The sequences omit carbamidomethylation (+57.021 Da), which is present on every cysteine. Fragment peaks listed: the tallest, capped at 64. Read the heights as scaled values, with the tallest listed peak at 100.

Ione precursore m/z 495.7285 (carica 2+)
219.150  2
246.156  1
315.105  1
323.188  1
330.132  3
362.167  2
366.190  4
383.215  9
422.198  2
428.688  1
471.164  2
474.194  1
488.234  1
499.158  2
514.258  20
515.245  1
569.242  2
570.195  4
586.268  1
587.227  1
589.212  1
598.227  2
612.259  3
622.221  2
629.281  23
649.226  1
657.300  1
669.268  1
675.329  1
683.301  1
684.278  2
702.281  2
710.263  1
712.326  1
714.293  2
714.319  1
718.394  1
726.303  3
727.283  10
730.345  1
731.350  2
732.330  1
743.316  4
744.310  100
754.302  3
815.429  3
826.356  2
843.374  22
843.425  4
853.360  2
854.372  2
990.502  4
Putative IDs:
#1 FVDDMHAR (99%)
Formula: C42H63N13O13S; Monoisotopic mass: 989.4389 Da; Matched intensity: 76%; Cleavages seen: 6 of 7; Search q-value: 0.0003; Order not fixed by the main ion series: A7-R8
Fragment assignments:
246.16  y2+
383.22  y3+
514.26  y4+
629.28  y5+
744.31  y6+
843.37  y7+
422.20  y7++
362.17  b3+
366.19  y3-NH3+
612.26  y5-NH3+
726.30  y6-H2O+
826.36  y7-NH3+
727.28  b6-H2O+
219.15  a2+
330.13  int(VDD)
499.16  int(DDMH)

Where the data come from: The sample was obtained from Adineta vaga. Peptides were generated by digestion with trypsin. Spectra from timsTOF Pro.